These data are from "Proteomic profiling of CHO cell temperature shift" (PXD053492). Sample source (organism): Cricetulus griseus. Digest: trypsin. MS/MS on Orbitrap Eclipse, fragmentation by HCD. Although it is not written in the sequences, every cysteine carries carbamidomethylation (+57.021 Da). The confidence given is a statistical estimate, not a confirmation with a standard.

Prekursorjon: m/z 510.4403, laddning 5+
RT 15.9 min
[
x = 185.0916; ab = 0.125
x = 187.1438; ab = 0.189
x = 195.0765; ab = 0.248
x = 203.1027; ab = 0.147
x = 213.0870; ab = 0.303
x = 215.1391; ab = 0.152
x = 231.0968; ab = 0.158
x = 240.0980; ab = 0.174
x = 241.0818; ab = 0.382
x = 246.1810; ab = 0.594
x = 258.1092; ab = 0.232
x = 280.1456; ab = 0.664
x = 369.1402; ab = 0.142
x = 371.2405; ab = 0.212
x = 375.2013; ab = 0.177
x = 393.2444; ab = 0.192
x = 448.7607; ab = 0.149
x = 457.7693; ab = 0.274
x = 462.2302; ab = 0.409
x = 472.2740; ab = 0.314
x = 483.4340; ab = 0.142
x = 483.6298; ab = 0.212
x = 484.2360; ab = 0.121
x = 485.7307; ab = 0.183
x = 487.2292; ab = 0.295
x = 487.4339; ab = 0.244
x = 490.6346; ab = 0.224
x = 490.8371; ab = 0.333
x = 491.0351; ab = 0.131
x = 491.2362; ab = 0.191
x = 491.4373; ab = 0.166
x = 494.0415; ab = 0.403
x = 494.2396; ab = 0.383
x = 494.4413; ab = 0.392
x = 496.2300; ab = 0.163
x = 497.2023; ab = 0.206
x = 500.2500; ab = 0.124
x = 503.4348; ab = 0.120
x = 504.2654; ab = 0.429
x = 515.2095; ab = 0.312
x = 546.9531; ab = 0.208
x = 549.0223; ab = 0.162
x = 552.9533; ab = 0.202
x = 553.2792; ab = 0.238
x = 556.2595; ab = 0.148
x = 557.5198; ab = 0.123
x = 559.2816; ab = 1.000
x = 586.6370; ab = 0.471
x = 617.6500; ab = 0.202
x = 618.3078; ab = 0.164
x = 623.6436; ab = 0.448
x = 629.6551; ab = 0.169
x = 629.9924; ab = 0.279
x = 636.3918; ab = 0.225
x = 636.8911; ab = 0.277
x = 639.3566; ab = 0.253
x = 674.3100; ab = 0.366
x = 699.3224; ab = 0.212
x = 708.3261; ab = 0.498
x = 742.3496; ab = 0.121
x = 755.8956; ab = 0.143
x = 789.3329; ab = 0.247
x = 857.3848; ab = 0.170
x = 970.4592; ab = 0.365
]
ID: QEEQM[+15.9949]ETEQQNKDEGKKPEVK 0.90
Precursor error: -4.2 ppm
Bond coverage: 9 of 20
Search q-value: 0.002
Protein match: PC4 and SFRS1-interacting protein (Psip1, A0A061IJB5)
Species: Cricetulus griseus
Order taken from the database: Q1-E2, E3-Q4, E8-D13, G15-K17, P18-E19, V20-K21
Ions assigned: 240.0980 = b2-H2O, 241.0818 = b2-NH3, 246.1810 = y2, 258.1092 = b2, 369.1402 = b3-H2O, 393.2444 = y7++, 448.7607 = y8-H2O++, 457.7693 = y8++, 472.2740 = y4, 497.2023 = b4-H2O, 515.2095 = b4, 552.9533 = y14+++, 586.6370 = y15+++, 629.6551 = y16+++, 629.9924 = y16+++ 13C, 755.8956 = y13-NH3++
Probably co-isolated: ITRPGNTDDPSGGNK (3+), giving 215.1391 = b2, 371.2405 = b3, 375.2013 = y4, 462.2302 = y5, 559.2816 = y6, 639.3566 = b6, 674.3100 = y7, 789.3329 = y8, 970.4592 = b9